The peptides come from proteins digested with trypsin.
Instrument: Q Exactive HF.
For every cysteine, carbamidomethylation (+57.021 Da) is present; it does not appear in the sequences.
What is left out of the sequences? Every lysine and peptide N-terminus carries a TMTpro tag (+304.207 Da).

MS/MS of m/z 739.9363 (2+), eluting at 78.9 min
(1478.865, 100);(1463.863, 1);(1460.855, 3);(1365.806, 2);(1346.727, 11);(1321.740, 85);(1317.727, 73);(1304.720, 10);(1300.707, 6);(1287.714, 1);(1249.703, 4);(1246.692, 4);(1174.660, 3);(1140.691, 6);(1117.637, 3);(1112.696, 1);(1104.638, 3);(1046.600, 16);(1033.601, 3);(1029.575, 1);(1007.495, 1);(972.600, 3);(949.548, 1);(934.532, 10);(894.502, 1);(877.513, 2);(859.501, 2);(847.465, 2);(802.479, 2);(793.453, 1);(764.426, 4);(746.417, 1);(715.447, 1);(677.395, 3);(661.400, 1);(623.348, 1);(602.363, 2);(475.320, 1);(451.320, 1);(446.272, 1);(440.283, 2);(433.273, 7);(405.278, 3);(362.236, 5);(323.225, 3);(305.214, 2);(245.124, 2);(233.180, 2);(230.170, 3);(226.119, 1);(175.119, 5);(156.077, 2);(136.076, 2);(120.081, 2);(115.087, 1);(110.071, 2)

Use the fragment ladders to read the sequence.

A precursor at m/z 739.9363 with charge 2+ means a neutral mass of 1477.858 Da.

The y series is read from the C-terminus and starts from water plus a proton (19.018):
y1 175.119: +156.101 = R
y 446.272: +271.153 = an unresolved gap
y 602.363: +156.091 = maybe R, or G + V; order not shown
y 715.447: +113.084 = L/I
y 802.479: +87.032 = S
y 949.548: +147.069 = F
y 1046.600: +97.052 = P
y 1117.637: +71.037 = A
How far from the last y ion to MH+? 361.23 = G with the terminal +304.21

b series, reading in from the N-terminus, initial value a proton (1.007):
b1 362.236: +361.229 = G with the terminal +304.21
b2 433.273: +71.037 = A
b4 677.395: +244.122 = maybe F + P, or L/I + M; order not shown
b5 764.426: +87.031 = S
b6 877.513: +113.087 = L/I
b7 934.532: +57.019 = G
b8 1033.601: +99.069 = V
b9 1104.638: +71.037 = A
Subtract the last b ion from the whole peptide (MH+, less water): 356.22 = an unresolved gap

Across the two ladders, b 1104.638 to the complement of y 175.119: 200.12 = maybe L/I + S, or T + V; order not shown

From these steps alone: GAPFSLGVA[200.12]R. L = Leu or Ile.

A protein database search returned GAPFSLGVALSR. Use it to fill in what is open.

200.12 Da is LS, whose residues add up to 200.116.
Peptide mass: 1477.858 Da (calculated).

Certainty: 0.99
Peak labels:
imm F: 120.081
y1: 175.119
y2-NH3: 245.124
whole tag: 305.214
b1: 362.236
a2: 405.278
b2: 433.273
y4: 446.272
y6: 602.363
b4: 677.395
y7: 715.447
b5-H2O: 746.417
b5: 764.426
y8: 802.479
b6-H2O: 859.501
b6: 877.513
b7: 934.532
y9: 949.548
y10-NH3: 1029.575
b8: 1033.601
y10: 1046.600
b9: 1104.638
y11: 1117.637
precursor: 1478.865